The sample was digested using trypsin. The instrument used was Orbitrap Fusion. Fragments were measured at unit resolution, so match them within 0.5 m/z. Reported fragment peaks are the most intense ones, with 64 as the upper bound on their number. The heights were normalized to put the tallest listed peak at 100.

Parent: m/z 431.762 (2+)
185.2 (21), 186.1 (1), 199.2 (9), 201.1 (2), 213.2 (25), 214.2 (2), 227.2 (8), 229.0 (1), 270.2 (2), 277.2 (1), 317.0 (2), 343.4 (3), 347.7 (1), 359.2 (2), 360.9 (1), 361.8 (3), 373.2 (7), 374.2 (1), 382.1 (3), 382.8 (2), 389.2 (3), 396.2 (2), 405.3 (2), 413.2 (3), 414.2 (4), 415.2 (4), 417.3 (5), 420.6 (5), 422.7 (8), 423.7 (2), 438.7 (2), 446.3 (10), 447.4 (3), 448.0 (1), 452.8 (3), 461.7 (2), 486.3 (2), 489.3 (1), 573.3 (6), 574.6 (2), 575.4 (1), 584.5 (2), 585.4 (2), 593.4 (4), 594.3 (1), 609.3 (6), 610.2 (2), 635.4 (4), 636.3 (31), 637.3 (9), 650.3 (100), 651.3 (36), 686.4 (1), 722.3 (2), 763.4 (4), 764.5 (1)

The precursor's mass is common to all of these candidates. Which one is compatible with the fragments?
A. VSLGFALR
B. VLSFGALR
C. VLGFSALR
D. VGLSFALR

Select C (VLGFSALR).

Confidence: high, 99%
Ions assigned: 185.2: a2 | 213.2: b2 | 389.2: a4 | 417.3: b4 | 422.7: prec-H2O++ | 446.3: y4 | 447.4: y4 13C | 486.3: b5-H2O | 593.4: y5 | 594.3: y5 13C | 650.3: y6 | 651.3: y6 13C | 763.4: y7 | 764.5: y7 13C